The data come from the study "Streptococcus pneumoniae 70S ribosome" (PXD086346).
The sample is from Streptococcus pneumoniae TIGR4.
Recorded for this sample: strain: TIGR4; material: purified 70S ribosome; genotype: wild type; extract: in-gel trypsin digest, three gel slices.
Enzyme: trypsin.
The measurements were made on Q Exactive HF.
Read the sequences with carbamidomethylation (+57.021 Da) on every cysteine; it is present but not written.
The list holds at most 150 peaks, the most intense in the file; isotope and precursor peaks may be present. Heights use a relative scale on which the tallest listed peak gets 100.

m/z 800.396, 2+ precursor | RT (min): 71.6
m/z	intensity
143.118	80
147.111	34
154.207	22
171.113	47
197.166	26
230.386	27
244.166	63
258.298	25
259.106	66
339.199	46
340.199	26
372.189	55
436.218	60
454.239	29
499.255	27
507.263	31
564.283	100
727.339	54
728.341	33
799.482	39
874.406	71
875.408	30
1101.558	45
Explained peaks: 143.118 a2, 147.111 y1, 171.113 b2, 436.218 y4, 499.255 b5, 507.263 y5, 564.283 y6, 727.339 y7, 728.341 y7 M+1, 874.406 y8, 875.408 y8 M+1, 1101.558 y10
Top hit: GLDNVNLFYGAGTMK
Reliability: almost certain
Mods: none; Intensity explained: 59%; Bonds covered: 8 of 14; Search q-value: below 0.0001; Precursor neutral mass: 1598.777 Da; Residues whose order the peaks leave open: G1-L2, D3-V5, N6-L7, G12-M14